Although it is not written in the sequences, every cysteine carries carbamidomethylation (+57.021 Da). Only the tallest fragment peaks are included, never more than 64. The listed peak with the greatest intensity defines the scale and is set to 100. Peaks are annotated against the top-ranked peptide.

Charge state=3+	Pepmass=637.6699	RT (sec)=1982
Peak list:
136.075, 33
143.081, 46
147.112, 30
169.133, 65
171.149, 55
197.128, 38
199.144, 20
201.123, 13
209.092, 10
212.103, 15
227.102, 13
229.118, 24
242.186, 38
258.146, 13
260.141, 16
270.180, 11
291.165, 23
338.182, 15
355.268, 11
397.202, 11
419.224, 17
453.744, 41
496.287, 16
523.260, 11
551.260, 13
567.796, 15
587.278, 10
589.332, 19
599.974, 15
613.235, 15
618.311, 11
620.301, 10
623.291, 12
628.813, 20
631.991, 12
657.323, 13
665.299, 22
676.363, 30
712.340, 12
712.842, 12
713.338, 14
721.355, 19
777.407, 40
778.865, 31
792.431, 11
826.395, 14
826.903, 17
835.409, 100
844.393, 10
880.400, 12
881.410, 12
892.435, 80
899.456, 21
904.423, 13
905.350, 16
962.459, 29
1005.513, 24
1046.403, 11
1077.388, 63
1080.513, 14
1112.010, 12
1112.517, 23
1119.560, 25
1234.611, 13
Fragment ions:
  835.41 y16++
  892.44 y9
  169.13 b3-H2O++
  453.74 b8++
  777.41 y8
  242.19 b2
  778.87 y15++
  147.11 y1
  676.36 y7
  1119.56 y11
  1005.51 y10
  229.12 internal ID
  291.17 y3
  899.46 y17++
  628.81 y12++
  589.33 y6
  721.36 y14++
  419.22 y4
  826.90 y16-H2O++ 13C
  567.80 b10++
  599.97 y17+++
  713.34 y14-NH3++ 13C
  826.40 y16-H2O++
  258.15 y5-NH3++
  657.32 y13++
  201.12 internal ID-CO
  712.84 y14-NH3++
  631.99 parent-NH3+++
  792.43 b7
  355.27 b3
  620.30 y12-NH3++
Proposed sequence: LKIDQGHNIDTSGIQGSK
Chance of being right: 99%
Mods: none; Elemental formula: C80H135N25O29; Calculated monoisotopic mass: 1909.9858 Da; Precursor mass error: +1.1 ppm; Intensity explained: 56%; Bonds covered: 15 of 17; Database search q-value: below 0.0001; From protein: Ras-related protein Rab-1A (100114465, A0A7M7GC71); Precursor neutral mass: 1909.988 Da

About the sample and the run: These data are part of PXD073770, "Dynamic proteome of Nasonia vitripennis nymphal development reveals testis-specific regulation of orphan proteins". Taxon: Nasonia vitripennis. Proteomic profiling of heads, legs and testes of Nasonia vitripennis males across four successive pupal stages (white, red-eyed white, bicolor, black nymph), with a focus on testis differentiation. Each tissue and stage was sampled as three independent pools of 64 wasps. Enzyme used for proteolysis: trypsin. Instrument for these spectra: Q Exactive HF.